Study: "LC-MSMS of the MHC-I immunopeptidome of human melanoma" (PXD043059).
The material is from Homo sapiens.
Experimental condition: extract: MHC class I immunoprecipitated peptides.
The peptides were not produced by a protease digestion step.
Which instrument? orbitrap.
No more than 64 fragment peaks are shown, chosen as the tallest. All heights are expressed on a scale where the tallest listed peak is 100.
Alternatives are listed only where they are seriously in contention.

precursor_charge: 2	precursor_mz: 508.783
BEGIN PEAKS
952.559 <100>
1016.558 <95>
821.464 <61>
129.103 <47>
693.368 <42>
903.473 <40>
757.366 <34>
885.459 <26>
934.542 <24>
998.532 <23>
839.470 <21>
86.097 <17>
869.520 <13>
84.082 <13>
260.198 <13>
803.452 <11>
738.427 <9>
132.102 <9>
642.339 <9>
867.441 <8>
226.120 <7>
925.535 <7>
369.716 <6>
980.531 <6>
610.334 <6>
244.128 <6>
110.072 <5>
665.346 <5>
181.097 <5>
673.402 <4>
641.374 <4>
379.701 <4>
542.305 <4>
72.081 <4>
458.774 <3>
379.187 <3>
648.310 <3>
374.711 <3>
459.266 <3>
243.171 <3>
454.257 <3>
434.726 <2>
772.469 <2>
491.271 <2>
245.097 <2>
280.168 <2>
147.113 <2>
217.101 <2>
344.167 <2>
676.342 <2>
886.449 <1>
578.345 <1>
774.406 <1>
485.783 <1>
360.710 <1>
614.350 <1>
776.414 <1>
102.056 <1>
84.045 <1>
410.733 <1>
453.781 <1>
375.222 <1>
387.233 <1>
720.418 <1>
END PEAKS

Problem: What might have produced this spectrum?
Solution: M(+15.99)PVRAADKL - 0.99

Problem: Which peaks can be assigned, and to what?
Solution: 72.081 [imm(V)], 84.082 [imm(K-NH3)], 86.097 [imm(L/I)], 132.102 [y1], 181.097 [b2-CH4SO], 217.101 [a2], 243.171 [y2-NH3], 245.097 [b2], 260.198 [y2], 280.168 [b3-CH4SO], 344.167 [b3], 375.222 [y3], 379.187 [b7(2+)], 434.726 [b8-NH3(2+)], 578.345 [b6-CH4SO], 610.334 [int(PVRAAD)], 642.339 [b6], 673.402 [y6], 693.368 [b7-CH4SO], 757.366 [b7], 772.469 [y7], 821.464 [b8-CH4SO], 867.441 [b8-H2O], 869.520 [y8], 885.459 [b8], 1016.558 [parent]

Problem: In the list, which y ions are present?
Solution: y1, y2, y3, y6, y7 and y8.

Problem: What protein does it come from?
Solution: SNW domain-containing protein 1 (SNW1, Q13573), residues 163 to 171.